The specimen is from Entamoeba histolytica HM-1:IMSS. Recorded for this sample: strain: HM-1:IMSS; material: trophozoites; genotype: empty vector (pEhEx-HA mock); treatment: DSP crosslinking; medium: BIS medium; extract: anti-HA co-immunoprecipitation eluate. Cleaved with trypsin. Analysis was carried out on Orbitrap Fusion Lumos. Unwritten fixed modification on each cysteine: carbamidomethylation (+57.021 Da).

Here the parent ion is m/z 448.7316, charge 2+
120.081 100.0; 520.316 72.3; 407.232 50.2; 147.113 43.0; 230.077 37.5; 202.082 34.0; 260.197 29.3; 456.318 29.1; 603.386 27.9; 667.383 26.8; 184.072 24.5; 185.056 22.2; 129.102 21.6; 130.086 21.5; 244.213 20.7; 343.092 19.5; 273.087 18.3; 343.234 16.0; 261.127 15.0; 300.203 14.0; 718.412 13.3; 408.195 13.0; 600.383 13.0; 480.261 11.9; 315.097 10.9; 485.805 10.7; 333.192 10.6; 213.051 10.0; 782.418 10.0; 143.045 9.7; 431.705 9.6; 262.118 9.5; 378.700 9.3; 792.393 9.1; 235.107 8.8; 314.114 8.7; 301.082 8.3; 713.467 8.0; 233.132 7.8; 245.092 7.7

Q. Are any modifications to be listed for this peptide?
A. Yes. Present: oxidation on M5.

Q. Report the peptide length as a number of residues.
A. 7 residues in total.

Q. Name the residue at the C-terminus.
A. Lysine, written K.

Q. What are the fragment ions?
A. immonium F = 120.081, y_1-H2O+ = 129.102, y_1-NH3+ = 130.086, y_1+ = 147.113, a_2+ = 202.082, b_2-NH3+ = 213.051, b_2+ = 230.077, internal LM(ox)-CO = 233.132, y_2+ = 260.197, internal LM(ox) = 261.127, y_3-CH4SO+ = 343.234, y_3+ = 407.232, internal FLM(ox) = 408.195, y_4-CH4SO+ = 456.318, y_4+ = 520.316, y_5-CH4SO+ = 603.386, y_5+ = 667.383, y_6-CH4SO+ = 718.412, y_6+ = 782.418

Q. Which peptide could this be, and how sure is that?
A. NDFLM(ox)IK (firm, 99%)

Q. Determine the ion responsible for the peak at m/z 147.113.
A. You are looking at y_1+ at m/z 147.113, which corresponds to the last residue (K), charge 1+.